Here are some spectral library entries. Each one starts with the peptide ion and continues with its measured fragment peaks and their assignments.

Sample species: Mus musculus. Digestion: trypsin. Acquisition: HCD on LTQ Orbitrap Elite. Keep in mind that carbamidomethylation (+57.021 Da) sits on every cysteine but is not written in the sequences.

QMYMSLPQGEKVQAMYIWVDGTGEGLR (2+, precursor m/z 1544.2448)
136.076 7 imm(Y)
170.686 5
171.576 4
171.632 9
171.687 5
175.119 9 y1
178.290 21
226.118 7 int(PQ)
260.107 10 b2
295.111 6 int(MY)
311.172 4
345.225 14 y3
364.133 5
406.144 12 b3-NH3
412.183 10 int(PQGE)
423.170 16 b3
442.212 9
461.184 5
531.288 8 y5
537.184 5 b4-NH3
540.278 17 int(PQGEK)
554.209 4 b4
605.272 8
606.205 7
621.339 4
623.237 7 b5-H2O
624.222 7
639.345 5 int(PQGEKV)
641.241 5 b5
689.358 100 y7
719.300 4
736.316 8 b6-H2O
754.326 7 b6
767.402 6
804.384 24 y8
838.437 6
903.451 16 y9
969.478 7
1089.529 40 y10
1132.547 5
1150.566 4
1159.074 5 y21-NH3(2+)
1167.578 50 y21(2+)
1202.610 15 y11
1224.120 8 y22(2+)
1245.626 8
1267.636 7 y23(2+)
1333.158 4 y24(2+)
1333.656 9 y24(2+) M+1
1365.674 17 y12
1375.644 6 b12-NH3
1392.665 5 b12
1414.685 6 y25(2+)
1415.190 12 y25(2+) M+1
1496.710 11 y13
1520.725 4 b13
1526.732 9
1535.240 20 parent-H2O(2+)
1535.729 95 parent-NH3(2+)
1537.205 15
1567.753 14 y14
1695.805 15 y15
1794.876 10 y16
1922.971 7 y17
Conf.: 99%

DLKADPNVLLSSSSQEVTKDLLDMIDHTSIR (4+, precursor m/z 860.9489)
120.081 35
129.102 100
136.076 22
175.119 21 y1
178.287 87
201.123 38 a2
427.225 52 b8(2+)
428.248 37 b4
483.767 36 b9(2+)
540.306 23 b10(2+)
543.279 42 b5
613.341 39 y5
728.367 39 y6
730.372 28
741.664 25
754.374 71 b7
788.054 23 y21(3+)
803.907 24
804.166 26
804.418 59
804.671 30
832.436 27
832.688 44
832.948 23
841.447 19 y7
852.442 18
853.439 73 b8
855.431 19
856.695 32 parent-NH3(4+)
856.945 49 parent-NH3(4+) M+1
857.192 45 parent-NH3(4+) M+2
857.882 19
858.304 18
876.450 19
878.970 20 y15(2+)
879.461 20
890.492 21
924.540 20
932.492 22
943.480 20 y16(2+)
943.993 26
966.518 34 b9
966.834 38 y26(3+)
972.484 25 y8
973.168 19
973.502 47
987.866 30
988.212 62
989.517 28
1005.511 27
1007.518 27 y17(2+)
1029.526 33
1051.039 20 y18(2+)
1051.531 33
1087.527 27 y9
1094.544 34 y19(2+)
1095.039 53 y19(2+) M+1
1098.579 18
1138.063 41 y20(2+)
1138.562 75 y20(2+) M+1
1181.580 100 y21(2+)
1235.638 23
1238.120 61 y22(2+)
1294.662 29 y23(2+)
Conf.: 99%

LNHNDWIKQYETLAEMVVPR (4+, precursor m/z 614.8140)
120.081 72
129.102 59
136.076 54 imm(Y)
159.091 23 imm(W)
171.149 21
173.128 33
175.119 28 y1
178.280 59
178.300 17
185.128 19
199.180 41
201.087 30
201.123 34
227.175 18
228.134 31 b2
272.172 54 y2
371.240 62 y3
430.146 31
447.240 18
470.308 100 y4
558.361 28
596.310 22
597.301 20
601.348 76 y5
605.803 19
606.304 26
625.317 19
652.328 18
657.429 42
677.840 31
721.349 19 b11(2+)
723.391 23
730.389 51 y6
734.365 26
751.897 19
758.410 22
759.375 52
762.867 33 b12-H2O(2+)
763.370 38 b12-H2O(2+) M+1
771.870 47 b12(2+)
772.376 57 b12(2+) M+1
780.347 18 b6
784.404 21 y7-NH3
787.413 18
801.430 37 y7
808.905 37
813.935 18
814.427 24
819.410 23 b13-H2O(2+)
820.490 62
821.924 28
822.437 57
828.410 19 b13(2+)
828.908 26 b13(2+) M+1
848.417 21
863.928 18 b14(2+)
864.435 27 b14(2+) M+1
865.930 20
866.448 33
893.435 47 b7
911.481 22
928.454 26 b15(2+)
966.515 19
1116.513 18
Conf.: 99%